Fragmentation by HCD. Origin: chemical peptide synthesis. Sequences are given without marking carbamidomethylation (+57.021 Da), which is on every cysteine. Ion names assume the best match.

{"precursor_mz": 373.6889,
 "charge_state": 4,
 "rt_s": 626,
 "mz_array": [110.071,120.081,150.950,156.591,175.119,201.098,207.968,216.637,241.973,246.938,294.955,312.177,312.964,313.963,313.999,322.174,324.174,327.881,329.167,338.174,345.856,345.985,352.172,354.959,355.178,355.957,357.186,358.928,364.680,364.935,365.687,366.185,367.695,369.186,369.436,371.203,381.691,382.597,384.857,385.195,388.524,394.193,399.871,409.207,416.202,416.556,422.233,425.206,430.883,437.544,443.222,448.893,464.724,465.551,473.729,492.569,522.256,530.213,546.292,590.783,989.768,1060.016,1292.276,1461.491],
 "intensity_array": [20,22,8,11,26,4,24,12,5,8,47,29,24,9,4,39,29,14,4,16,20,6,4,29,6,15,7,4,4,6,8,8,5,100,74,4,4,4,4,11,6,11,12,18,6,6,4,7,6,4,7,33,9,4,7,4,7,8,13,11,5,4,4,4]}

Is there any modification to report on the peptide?
No modification to report.

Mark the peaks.
110.071 = imm(H) | 120.081 = imm(F) | 156.591 = y2^2 | 175.119 = y1 | 312.177 = y2 | 322.174 = y5^2 | 329.167 = b5-18^2 | 338.174 = b5^2 | 365.687 = y6^2 | 369.186 = parent-18^4 | 369.436 = parent-17^4 | 381.691 = b6^2 | 394.193 = b10^3 | 399.871 = y10^3 | 409.207 = y7^2 | 416.202 = b7-18^2 | 425.206 = b7^2 | 448.893 = y11^3 | 464.724 = b8-18^2 | 473.729 = b8^2 | 522.256 = b9^2 | 546.292 = y4 | 590.783 = b10^2

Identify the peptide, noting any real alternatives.
FFRSHSSPPHHR
Reliability: 99%

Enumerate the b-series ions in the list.
b5, b6, b7, b8, b9 and b10.

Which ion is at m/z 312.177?
The m/z 312.177 peak is y2, meaning the last 2 residues (HR), charge 1+.